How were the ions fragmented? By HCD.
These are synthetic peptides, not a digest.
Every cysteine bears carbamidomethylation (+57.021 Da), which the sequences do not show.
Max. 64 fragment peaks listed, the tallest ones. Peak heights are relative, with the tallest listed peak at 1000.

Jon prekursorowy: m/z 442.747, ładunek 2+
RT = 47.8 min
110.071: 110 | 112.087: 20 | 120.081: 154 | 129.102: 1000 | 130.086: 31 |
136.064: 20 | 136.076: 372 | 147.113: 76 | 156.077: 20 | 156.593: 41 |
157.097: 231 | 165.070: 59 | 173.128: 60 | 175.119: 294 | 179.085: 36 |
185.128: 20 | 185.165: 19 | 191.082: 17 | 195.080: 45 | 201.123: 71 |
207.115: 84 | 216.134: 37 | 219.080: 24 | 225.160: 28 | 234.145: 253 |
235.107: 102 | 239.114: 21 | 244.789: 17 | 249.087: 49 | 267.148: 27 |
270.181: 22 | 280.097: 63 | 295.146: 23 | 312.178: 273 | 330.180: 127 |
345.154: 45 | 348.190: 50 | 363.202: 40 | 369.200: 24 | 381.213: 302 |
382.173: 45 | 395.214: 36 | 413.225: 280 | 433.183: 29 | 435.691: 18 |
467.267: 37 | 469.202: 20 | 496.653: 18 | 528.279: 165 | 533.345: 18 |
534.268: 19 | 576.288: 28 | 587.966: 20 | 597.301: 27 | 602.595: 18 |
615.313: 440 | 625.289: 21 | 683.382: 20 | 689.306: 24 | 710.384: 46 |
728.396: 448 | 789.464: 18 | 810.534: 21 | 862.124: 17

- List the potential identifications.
  GVLSFFSK, probability 99%

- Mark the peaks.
  147.113 -> y1 +K | 234.145 -> y2 +S | 381.213 -> y3 +F | 528.279 -> y4 +F | 615.313 -> y5 +S | 728.396 -> y6 +L | 157.097 -> b2 +GV | 270.181 -> b3 +L | 130.086 -> y1-NH3 | 216.134 -> y2-H2O | 363.202 -> y3-H2O | 597.301 -> y5-H2O | 710.384 -> y6-H2O | 129.102 -> a2 | 173.128 -> int. LS-CO | 201.123 -> int. LS | 235.107 -> int. SF | 267.148 -> int. FF-CO | 295.146 -> int. FF | 330.180 -> int. LSF-H2O | 348.190 -> int. LSF | 382.173 -> int. SFF | 120.081 -> F immonium

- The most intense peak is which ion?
  Ion a2 is the peak at m/z 129.102: the first 2 residues (GV), charge 1+, minus CO.

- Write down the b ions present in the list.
  b2 and b3.

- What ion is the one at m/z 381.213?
  m/z 381.213 = y3; the last 3 residues (FSK), charge 1+.